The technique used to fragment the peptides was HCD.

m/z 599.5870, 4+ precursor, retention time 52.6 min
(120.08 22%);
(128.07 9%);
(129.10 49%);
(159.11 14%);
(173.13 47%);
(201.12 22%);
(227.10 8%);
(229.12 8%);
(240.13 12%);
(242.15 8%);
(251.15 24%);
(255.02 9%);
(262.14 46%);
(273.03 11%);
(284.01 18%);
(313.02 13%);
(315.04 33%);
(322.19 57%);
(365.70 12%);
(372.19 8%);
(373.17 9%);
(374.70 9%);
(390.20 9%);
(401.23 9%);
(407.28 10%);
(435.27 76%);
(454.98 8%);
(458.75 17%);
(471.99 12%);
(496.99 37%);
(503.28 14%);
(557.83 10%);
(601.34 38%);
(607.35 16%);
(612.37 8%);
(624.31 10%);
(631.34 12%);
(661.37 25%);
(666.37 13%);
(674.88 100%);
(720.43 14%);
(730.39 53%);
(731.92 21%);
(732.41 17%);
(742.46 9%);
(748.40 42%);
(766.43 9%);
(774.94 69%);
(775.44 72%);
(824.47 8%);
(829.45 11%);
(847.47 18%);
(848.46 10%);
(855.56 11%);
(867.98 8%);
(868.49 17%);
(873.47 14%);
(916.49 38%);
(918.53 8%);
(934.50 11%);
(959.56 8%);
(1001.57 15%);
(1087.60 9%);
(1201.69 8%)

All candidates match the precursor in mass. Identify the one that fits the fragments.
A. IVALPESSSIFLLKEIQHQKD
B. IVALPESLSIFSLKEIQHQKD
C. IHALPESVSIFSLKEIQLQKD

Answer: C
Matched b and y ions by option: 2 for A, 2 for B and 22 for C.

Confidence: 0.99
Peak labels:
262.14: y2
390.20: y3
503.28: y4
631.34: y5
873.47: y7
1001.57: y8
557.83: y9²⁺
1201.69: y10
601.34: y10²⁺
401.23: y10³⁺
674.88: y11²⁺
774.94: y13²⁺
824.47: y14²⁺
867.98: y15²⁺
251.15: b2
322.19: b3
435.27: b4
661.37: b6
748.40: b7
374.70: b7²⁺
847.47: b8
934.50: b9
372.19: y3-H2O
373.17: y3-NH3
666.37: y11-NH3²⁺
766.43: y13-NH3²⁺
730.39: b7-H2O
365.70: b7-H2O²⁺
829.45: b8-H2O
916.49: b9-H2O
458.75: b9-H2O²⁺
407.28: a4
173.13: SI-CO internal
201.12: SI internal
227.10: PE internal
242.15: IQ internal
120.08: Imm-F
775.44: y13²⁺ iso1
868.49: y15²⁺ iso1